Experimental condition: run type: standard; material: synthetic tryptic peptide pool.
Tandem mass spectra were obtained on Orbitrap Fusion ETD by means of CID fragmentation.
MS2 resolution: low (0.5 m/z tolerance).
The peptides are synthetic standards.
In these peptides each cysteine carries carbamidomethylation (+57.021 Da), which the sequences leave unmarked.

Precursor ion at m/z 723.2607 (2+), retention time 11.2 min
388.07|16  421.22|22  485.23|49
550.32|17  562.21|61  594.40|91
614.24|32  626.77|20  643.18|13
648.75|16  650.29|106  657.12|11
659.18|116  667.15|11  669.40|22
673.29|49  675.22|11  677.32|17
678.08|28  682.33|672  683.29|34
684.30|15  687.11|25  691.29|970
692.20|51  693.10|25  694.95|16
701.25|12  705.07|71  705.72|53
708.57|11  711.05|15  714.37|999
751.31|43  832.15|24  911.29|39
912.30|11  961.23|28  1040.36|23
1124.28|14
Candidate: EEM(+15.99)ECHEYM(+15.99)R
Reliability: 99%
Competing matches: n/a
Modifications: oxidation on M3 and oxidation on M9
Elemental formula: C56H84N16O23S3
Calculated mass: 1444.5057 Da
Mass error: +0.8 ppm
Order not shown by the fragments: M9-R10
Fragment ions: 388.07 -> b3-H2O+; 485.23 -> y3+; 594.40 -> y8++; 614.24 -> y4+; 659.18 -> y9++; 714.37 -> prec-H2O++; 751.31 -> y5+; 832.15 -> b6+; 911.29 -> y6+; 912.30 -> y6+ isotope; 961.23 -> b7+; 1040.36 -> y7+; 1124.28 -> b8+